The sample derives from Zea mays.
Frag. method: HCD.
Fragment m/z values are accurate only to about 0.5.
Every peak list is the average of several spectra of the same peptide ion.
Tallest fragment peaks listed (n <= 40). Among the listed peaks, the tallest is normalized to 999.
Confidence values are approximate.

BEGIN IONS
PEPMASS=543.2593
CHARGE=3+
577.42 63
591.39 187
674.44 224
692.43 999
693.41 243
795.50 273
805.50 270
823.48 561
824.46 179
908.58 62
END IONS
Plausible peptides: {"DRIGYSMITDAEEK": "60%"}
Assigned peaks:
591.39 y5
674.44 b6-H2O or y6-H2O
692.43 y6 or b6
795.50 a7
805.50 y7
823.48 b7
824.46 b7 M+1
908.58 a8